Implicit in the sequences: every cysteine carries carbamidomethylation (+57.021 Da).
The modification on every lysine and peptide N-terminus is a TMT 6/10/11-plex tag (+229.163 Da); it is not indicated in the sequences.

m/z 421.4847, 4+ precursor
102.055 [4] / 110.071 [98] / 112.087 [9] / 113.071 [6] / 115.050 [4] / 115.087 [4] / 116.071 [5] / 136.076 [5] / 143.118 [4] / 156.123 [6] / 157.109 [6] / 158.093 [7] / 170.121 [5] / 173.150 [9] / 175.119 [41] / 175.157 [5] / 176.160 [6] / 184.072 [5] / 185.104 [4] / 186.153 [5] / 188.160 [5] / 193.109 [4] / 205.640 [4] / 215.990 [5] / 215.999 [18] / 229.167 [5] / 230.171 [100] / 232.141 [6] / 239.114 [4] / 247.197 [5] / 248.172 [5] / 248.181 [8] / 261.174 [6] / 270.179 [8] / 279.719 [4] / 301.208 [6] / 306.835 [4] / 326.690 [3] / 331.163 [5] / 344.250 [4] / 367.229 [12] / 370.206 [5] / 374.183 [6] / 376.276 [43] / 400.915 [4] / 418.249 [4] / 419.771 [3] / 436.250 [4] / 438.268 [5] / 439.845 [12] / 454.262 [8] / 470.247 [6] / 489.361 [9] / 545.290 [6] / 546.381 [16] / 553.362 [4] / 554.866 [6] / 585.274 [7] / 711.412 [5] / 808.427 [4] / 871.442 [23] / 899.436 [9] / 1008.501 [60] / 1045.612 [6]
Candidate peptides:
- RHESCHTGIK, probability 98%
Monoisotopic mass: 1681.9088 Da | Share of listed intensity explained: 45% | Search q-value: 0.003 | Protein match: Vascular endothelial zinc finger 1 (VEZF1, Q14119) | Location: 91-100 | Measured neutral mass: 1681.910 Da | Residues whose order the peaks leave open: R1-E3, H6-T7
Identified fragments: intact tag at 230.171, immonium H at 110.071, y1 at 376.276, a5 at 871.442, y3 at 546.381, y2 at 489.361, immonium R-NH3 at 112.087, b5 at 899.436, b4++ at 370.206, immonium E at 102.055, b3++ at 326.690

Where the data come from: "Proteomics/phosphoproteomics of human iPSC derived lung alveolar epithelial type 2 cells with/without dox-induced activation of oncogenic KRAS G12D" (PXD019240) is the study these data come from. The specimen is from Homo sapiens. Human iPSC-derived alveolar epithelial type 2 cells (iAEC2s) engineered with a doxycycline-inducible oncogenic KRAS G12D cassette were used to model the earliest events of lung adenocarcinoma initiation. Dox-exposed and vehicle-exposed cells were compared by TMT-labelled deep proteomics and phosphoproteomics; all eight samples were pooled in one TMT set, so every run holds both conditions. The sample: strain: iPSC line with NKX2-1 GFP and SFTPC tdTomato reporters; material: iPSC-derived alveolar epithelial type 2 cells; genotype: doxycycline-inducible KRAS G12D in AAVS1; extract: whole proteome; tmt mix: doxycycline vs vehicle. Protein cleavage by trypsin. Source instrument: Q Exactive HF-X. Charge deconvolution was applied to those fragments whose charge was readable.